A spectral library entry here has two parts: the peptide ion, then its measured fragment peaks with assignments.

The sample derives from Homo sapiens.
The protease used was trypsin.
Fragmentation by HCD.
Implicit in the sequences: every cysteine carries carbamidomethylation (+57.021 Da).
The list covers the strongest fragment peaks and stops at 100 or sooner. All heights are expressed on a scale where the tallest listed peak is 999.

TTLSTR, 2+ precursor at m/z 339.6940
1. 112.0765	43
2. 113.0713	14
3. 116.0710	13
4. 120.0814	12
5. 129.1029	23
6. 130.0869	300
7. 132.1022	16
8. 136.0621	24
9. 141.0661	22
10. 157.0979	128
11. 158.0923	27 (y1-17)
12. 159.0769	29
13. 175.1083	279 (a2)
14. 175.1203	72 (y1)
15. 185.0929	87 (b2-18)
16. 187.1450	76 (int(TL-28))
17. 189.0878	20 (int(ST))
18. 197.1294	15 (int(TL-18))
19. 201.1249	12 (int(LS))
20. 203.1035	168 (b2)
21. 215.1399	27 (int(TL))
22. 226.1559	52
23. 239.0871	17
24. 251.6530	29
25. 254.1521	14
26. 256.0042	26
27. 259.1415	48 (y2-17)
28. 276.1678	50 (y2)
29. 280.1645	23 (y5-18^2+)
30. 283.0767	14
31. 284.0103	102
32. 284.1630	11
33. 298.1779	20 (b3-18)
34. 308.6758	182
35. 321.6851	16
36. 328.1623	14
37. 346.1732	36 (y3-17)
38. 363.2000	518 (y3)
39. 458.2740	56 (y4-18)
40. 459.2601	32 (y4-17)
41. 476.2848	999 (y4)
42. 559.3196	29 (y5-18)
43. 577.3328	218 (y5)
44. 587.3190	37
Assignment confidence: firm

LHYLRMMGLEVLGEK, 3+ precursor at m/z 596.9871
1. 110.0713	179 (imm. H)
2. 120.0445	27
3. 120.0807	60
4. 129.1020	136 (y1-18)
5. 130.0859	91 (y1-17)
6. 133.0856	52
7. 136.0754	76 (imm. Y)
8. 147.1125	178 (y1)
9. 163.0861	23
10. 166.0607	195
11. 174.0547	104
12. 178.1332	50
13. 187.1434	47
14. 200.1388	58
15. 201.1230	159 (int(EV-28))
16. 215.1378	49
17. 218.1486	30
18. 223.1545	153 (a2)
19. 228.1336	22
20. 229.1173	52 (int(EV))
21. 234.1227	212
22. 249.1214	19
23. 251.1494	486 (b2)
24. 258.1439	22 (y2-18)
25. 276.1544	59 (y2)
26. 284.0091	22
27. 285.1559	17
28. 301.1270	17 (int(HY))
29. 313.0211	46
30. 333.1754	183 (y3)
31. 342.2025	25 (b5^2+)
32. 356.0699	28
33. 357.0693	50
34. 379.7080	27
35. 414.2108	91 (b3)
36. 446.2588	82 (y4)
37. 496.2592	22
38. 513.3398	30
39. 544.3010	20
40. 545.3263	68 (y5)
41. 558.2959	28 (b9^2+)
42. 559.2924	702 (y14^3+)
43. 566.2747	59
44. 579.3102	27
45. 583.3472	18
46. 585.3107	60
47. 585.6371	60
48. 586.3636	61
49. 590.3303	21
50. 590.9836	46 (p-18^3+)
51. 601.3493	25
52. 615.8031	88
53. 622.8152	168 (b10^2+)
54. 632.8405	17
55. 640.8592	18
56. 641.3437	19
57. 658.3960	22
58. 672.3515	50 (b11^2+)
59. 672.8524	63 (b11^2+ 13C)
60. 674.3700	47 (y6)
61. 688.3759	200 (y12^2+)
62. 702.3781	20
63. 707.3745	47
64. 714.4321	62
65. 723.4238	66
66. 739.4329	72
67. 747.4307	23
68. 747.9290	49
69. 748.4311	52
70. 750.4083	21
71. 758.4116	25
72. 760.8979	29 (y13-18^2+)
73. 765.3818	17
74. 769.9037	999 (y13^2+)
75. 779.9523	125
76. 798.4493	27
77. 798.9553	43
78. 818.4026	26
79. 836.5110	24
80. 838.4395	61 (y14^2+)
81. 838.9288	91
82. 844.4825	64 (y8)
83. 845.4689	44
84. 852.5301	20
85. 930.4847	21
86. 936.4772	20
87. 964.4597	49
88. 965.5746	21
89. 987.7076	21
90. 994.4761	98
91. 1045.5725	22
92. 1065.5594	20
93. 1093.5492	81
94. 1131.5374	26
95. 1206.6401	62
96. 1230.6206	19
97. 1244.6276	23 (b10)
98. 1246.6377	19
99. 1263.6390	24
100. 1392.7168	50
Assignment confidence: firm

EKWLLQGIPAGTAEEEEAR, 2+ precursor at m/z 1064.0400
1. 129.1030	22
2. 175.1194	17 (y1)
3. 240.1352	51 (b2-18)
4. 246.1569	38 (y2)
5. 258.1458	54 (b2)
6. 272.1770	19 (int(WL-28))
7. 299.1723	12 (int(LQG))
8. 300.1715	50 (int(WL))
9. 353.2197	16
10. 371.2306	40
11. 375.2009	20 (y3)
12. 413.2565	26 (int(WLL))
13. 426.2154	25 (b3-18)
14. 444.2253	95 (b3)
15. 456.2614	16
16. 504.2437	28 (y4)
17. 511.3035	10
18. 521.2751	14
19. 537.2483	13
20. 539.2994	44 (b4-18)
21. 540.2903	18
22. 541.3077	11
23. 557.3106	80 (b4)
24. 569.3470	22
25. 598.3372	11
26. 624.3915	16
27. 625.3843	13
28. 633.2863	29 (y5)
29. 642.4031	18 (a5)
30. 650.3291	11
31. 652.3822	41 (b5-18)
32. 670.3960	68 (b5)
33. 683.4276	14
34. 703.2661	13
35. 707.3514	25
36. 709.4096	13
37. 711.4204	27
38. 725.3621	16
39. 763.4205	11
40. 780.4447	28 (b6-18)
41. 781.4363	24
42. 782.4523	10
43. 798.4534	50 (b6)
44. 820.4403	18
45. 822.4921	12
46. 833.3626	21 (y7)
47. 837.4667	22 (b7-18)
48. 838.4578	24
49. 839.5048	15
50. 840.5099	17
51. 855.4740	35 (b7)
52. 867.5124	17
53. 922.5529	14
54. 923.5496	20
55. 932.5392	10
56. 933.5221	25
57. 940.5634	43 (a8)
58. 950.5489	85 (b8-18)
59. 968.5601	204 (b8)
60. 991.4348	47 (y9)
61. 1000.0229	17
62. 1055.0426	74 (p-18^2+)
63. 1055.5386	113 (p-17^2+)
64. 1141.5187	22 (y11-18)
65. 1142.5094	25 (y11-17)
66. 1159.5272	999 (y11)
67. 1272.6119	57 (y12)
68. 1329.6334	262 (y13)
69. 1439.6772	13 (y14-18)
70. 1440.6707	58 (y14-17)
71. 1457.6913	141 (y14)
72. 1570.7751	99 (y15)
73. 1572.7571	22
74. 1683.8610	41 (y16)
75. 1869.9531	14 (y17)
Assignment confidence: firm

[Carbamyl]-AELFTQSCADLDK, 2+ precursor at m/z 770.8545
1. 186.1234	40
2. 187.1066	33
3. 197.1290	45
4. 201.0866	58
5. 214.1184	256
6. 215.1383	101 (int(EL-28))
7. 216.0975	68 (a2)
8. 225.4997	27
9. 226.1167	21
10. 227.1031	25
11. 227.1752	49
12. 228.1343	114
13. 230.1129	31 (int(TQ))
14. 233.0956	42
15. 233.1654	27
16. 240.0988	25
17. 242.1502	53
18. 243.1098	43
19. 243.1337	105 (int(EL))
20. 244.0931	887 (b2)
21. 249.1226	29 (int(FT))
22. 256.1651	25
23. 261.0907	111
24. 262.1401	136 (y2)
25. 263.1388	52
26. 277.1551	48
27. 279.1711	28
28. 282.1775	30
29. 288.2026	33
30. 297.1273	60
31. 314.1695	131
32. 327.2040	52
33. 328.9343	46
34. 329.1824	194 (a3)
35. 343.1612	580
36. 356.1938	48
37. 357.1765	701 (b3)
38. 359.1719	34
39. 371.1920	52
40. 375.2227	116 (y3)
41. 396.2248	51
42. 397.2079	66
43. 414.2335	165
44. 423.2383	30
45. 424.2163	58
46. 434.1329	67 (int(SCAD))
47. 442.2293	547
48. 452.2530	31
49. 469.2794	165
50. 474.2025	115
51. 488.3093	33
52. 490.2481	139 (y4)
53. 495.2928	43
54. 496.2755	146
55. 504.2454	141 (b4)
56. 513.3026	160
57. 515.7137	35
58. 523.2890	104
59. 526.2981	41
60. 528.2961	38
61. 538.2531	34
62. 541.2974	586
63. 550.2538	35
64. 561.2946	61
65. 579.3145	35
66. 582.3635	62
67. 583.7574	39 (y10-18^2+)
68. 605.2919	47 (b5)
69. 612.3747	63
70. 640.3780	222
71. 699.3813	58
72. 721.3160	145 (y6)
73. 725.3500	204
74. 753.4496	55
75. 790.3339	40 (y7-18)
76. 808.3475	560 (y7)
77. 918.4037	38 (y8-18)
78. 919.3837	168 (y8-17)
79. 936.4055	252 (y8)
80. 955.5101	36
81. 1037.4573	999 (y9)
82. 1038.4432	299
83. 1166.5338	101
84. 1167.5159	115
85. 1184.5220	524 (y10)
86. 1191.6125	46
87. 1297.6062	52 (y11)
88. 1578.4276	41
Assignment confidence: firm

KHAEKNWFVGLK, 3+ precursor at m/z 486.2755
1. 110.0721	380 (imm. H)
2. 110.0791	18
3. 120.0814	126 (imm. F)
4. 129.1029	999 (y1-18)
5. 130.0658	107
6. 130.0869	334 (y1-17)
7. 132.0814	17
8. 136.0764	55
9. 136.0867	28
10. 143.1180	29
11. 147.1134	373 (y1)
12. 155.1189	23
13. 159.0924	165 (imm. W)
14. 166.0621	41
15. 170.0609	42
16. 173.0931	21 (int(AE-28))
17. 175.1196	59
18. 181.1092	74 (int(HA-28))
19. 199.1813	39
20. 201.0878	20 (int(AE))
21. 203.1300	17
22. 209.1045	330 (int(HA))
23. 219.1497	67 (int(FV-28))
24. 231.1250	496
25. 237.1353	17
26. 240.1351	85 (int(EK-18))
27. 242.1871	38 (y2-18)
28. 247.1453	50 (int(FV))
29. 249.1356	121 (b2-17)
30. 255.0198	17
31. 258.1462	33 (int(EK))
32. 260.1974	84 (y2)
33. 266.1623	79 (b2)
34. 273.1360	78 (int(NW-28))
35. 282.1336	56
36. 285.1351	83
37. 289.1339	35
38. 290.6466	42
39. 297.6721	23 (b5^2+)
40. 301.1311	43 (int(NW))
41. 304.1667	117 (int(FVG))
42. 306.1608	46 (int(WF-28))
43. 317.2195	368 (y3)
44. 319.1884	33 (b3-18)
45. 320.1371	153 (int(HAE-18))
46. 320.1723	19 (b3-17)
47. 332.1935	70
48. 334.1549	44 (int(WF))
49. 337.2013	18 (b3)
50. 338.1470	53 (int(HAE))
51. 346.1821	18 (b6-17^2+)
52. 366.1956	21
53. 366.7085	42 (y6-17^2+)
54. 369.6882	53
55. 389.2544	77
56. 415.2170	21
57. 416.2877	354 (y4)
58. 417.2461	17
59. 425.2202	62
60. 426.2009	22
61. 435.2711	19
62. 438.2385	35
63. 443.2248	113 (int(AEKN))
64. 443.5782	107 (y11^3+)
65. 445.2807	70
66. 446.9696	39
67. 448.2017	43 (int(NWF))
68. 466.2432	72 (b4)
69. 475.2597	19
70. 480.9349	22
71. 484.2456	18
72. 492.7579	21
73. 496.2934	71 (y8^2+)
74. 496.9987	18
75. 498.7580	48
76. 507.2679	21
77. 521.2713	41 (b8^2+)
78. 562.2775	61
79. 563.2641	56
80. 563.3552	362 (y5)
81. 572.3507	52
82. 578.3105	37
83. 587.8227	22 (y10-17^2+)
84. 594.3362	38 (b5)
85. 596.3300	97 (y10^2+)
86. 601.3134	40
87. 655.8555	40 (b11^2+)
88. 656.3519	41 (y11-17^2+)
89. 664.8613	233 (y11^2+)
90. 685.4363	75
91. 690.3691	19 (b6-18)
92. 749.4404	228 (y6)
93. 766.3712	17
94. 863.4854	142 (y7)
95. 913.4403	35
96. 991.5762	57 (y8)
97. 992.5674	18
98. 1012.5056	17
99. 1120.6259	45 (y9)
100. 1191.6541	54 (y10)
Assignment confidence: firm